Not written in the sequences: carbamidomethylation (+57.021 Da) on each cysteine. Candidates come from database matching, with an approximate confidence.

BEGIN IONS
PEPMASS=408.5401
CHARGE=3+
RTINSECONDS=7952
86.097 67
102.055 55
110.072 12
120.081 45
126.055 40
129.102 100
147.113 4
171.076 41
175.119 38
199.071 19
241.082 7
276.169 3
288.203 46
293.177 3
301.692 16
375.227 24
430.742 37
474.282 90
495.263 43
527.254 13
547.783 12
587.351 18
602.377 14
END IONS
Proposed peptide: ESEEFKWLR, 99%
Mods: none
Formula: C56H82N14O17
Error: +0.2 ppm
Cleavages seen: 6 of 8
Protein: Protein OrfX2/OrfX3/P47 domain-containing protein (PP_2006, Q88LC9)
Protein positions: 239-247
Protein's organism: Pseudomonas putida
Order not shown by the fragments: S2-E4
Identified fragments: 474.282 = y3; 86.097 = imm(L/I); 102.055 = a1; 288.203 = y2; 120.081 = imm(F); 495.263 = y7-H2O++; 175.119 = y1; 430.742 = y6-H2O++; 375.227 = y5++; 199.071 = b2-H2O; 301.692 = y4++; 602.377 = y4; 547.783 = y8++; 276.169 = internal FK; 293.177 = y4-NH3++

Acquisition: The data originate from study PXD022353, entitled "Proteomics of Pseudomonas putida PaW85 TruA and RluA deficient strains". Origin (species): Pseudomonas putida KT2440. Sample conditions: strain: PaW85 (KT2440 isogenic); material: whole cells; genotype: truA deletion; medium: M9 glucose + casamino acids; time: mid-log phase. Digest: trypsin. Measurements were performed with LTQ Orbitrap XL as the instrument.